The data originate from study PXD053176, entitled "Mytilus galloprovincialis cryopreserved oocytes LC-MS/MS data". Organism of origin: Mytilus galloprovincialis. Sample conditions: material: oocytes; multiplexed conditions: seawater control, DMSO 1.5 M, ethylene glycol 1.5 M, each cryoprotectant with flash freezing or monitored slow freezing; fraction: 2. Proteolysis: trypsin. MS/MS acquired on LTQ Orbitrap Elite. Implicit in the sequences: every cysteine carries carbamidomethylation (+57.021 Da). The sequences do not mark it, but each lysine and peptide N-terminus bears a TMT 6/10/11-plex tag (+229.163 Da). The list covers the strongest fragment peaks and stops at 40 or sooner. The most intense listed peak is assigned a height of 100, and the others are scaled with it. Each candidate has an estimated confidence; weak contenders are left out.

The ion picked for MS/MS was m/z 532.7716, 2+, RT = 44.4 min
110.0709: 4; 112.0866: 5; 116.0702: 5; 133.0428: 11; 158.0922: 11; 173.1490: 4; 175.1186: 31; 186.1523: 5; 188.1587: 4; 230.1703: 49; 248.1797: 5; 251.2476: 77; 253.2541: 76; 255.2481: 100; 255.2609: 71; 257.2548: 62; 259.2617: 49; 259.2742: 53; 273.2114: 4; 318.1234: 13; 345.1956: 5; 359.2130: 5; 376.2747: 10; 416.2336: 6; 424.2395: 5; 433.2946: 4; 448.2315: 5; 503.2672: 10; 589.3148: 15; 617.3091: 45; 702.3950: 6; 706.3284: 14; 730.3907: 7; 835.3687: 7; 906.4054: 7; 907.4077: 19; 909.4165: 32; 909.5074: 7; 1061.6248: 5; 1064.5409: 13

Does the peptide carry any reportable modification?
Modifications to report: none.

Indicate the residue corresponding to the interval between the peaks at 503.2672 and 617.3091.
Subtraction gives 114.0419, which matches the residue mass of asparagine (N) (114.0429).

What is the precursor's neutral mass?
The neutral mass is 1063.529 Da, from (m/z − 1.00728) × 2.

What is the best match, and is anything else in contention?
EGSNLCR (near certain)

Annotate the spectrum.
ion	m/z
y1+ +R	175.1186
y3+ +LC	448.2315
y6+ +GSN	706.3284
b1+ +E	359.2130
b2+ +G	416.2336
b3+ +S	503.2672
b4+ +N	617.3091
b5+ +L	730.3907
y1-NH3+	158.0922
y2-NH3+	318.1234
a4+	589.3148
a5+	702.3950
prec+	1064.5409
imm R-NH3	112.0866
imm C(cam)	133.0428
cleaved tag	230.1703

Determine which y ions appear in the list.
y1, y3 and y6.

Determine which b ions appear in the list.
b1, b2, b3, b4 and b5.

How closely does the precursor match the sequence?
theoretical_mz=532.7714; error=+0.3 ppm.